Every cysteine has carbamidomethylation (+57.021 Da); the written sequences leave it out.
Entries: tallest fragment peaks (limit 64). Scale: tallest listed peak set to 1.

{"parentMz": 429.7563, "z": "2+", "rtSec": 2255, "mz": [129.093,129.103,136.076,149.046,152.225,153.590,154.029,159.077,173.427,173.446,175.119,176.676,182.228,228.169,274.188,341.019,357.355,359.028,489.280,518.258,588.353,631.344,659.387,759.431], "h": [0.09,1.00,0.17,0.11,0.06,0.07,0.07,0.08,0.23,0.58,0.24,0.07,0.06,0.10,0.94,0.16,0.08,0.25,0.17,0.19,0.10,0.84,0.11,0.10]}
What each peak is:
- 175.119: y1
- 274.188: y2
- 518.258: y4
- 631.344: y5
- 759.431: y6
- 228.169: b2
Leading candidate: VKLEDVR, 99%
Modified residues: none
Cleavages seen: 5 of 6
Protein's organism: Mus musculus
Measured neutral mass: 857.498 Da
Residues whose order the peaks leave open: E4-D5

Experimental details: Sample from Mus musculus. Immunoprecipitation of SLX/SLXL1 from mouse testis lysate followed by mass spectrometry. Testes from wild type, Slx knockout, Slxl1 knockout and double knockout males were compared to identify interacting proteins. The sample: material: testis lysate; treatment: SLX/SLXL1 antibody immunoprecipitation. The sample was digested using trypsin. Fragmentation = HCD.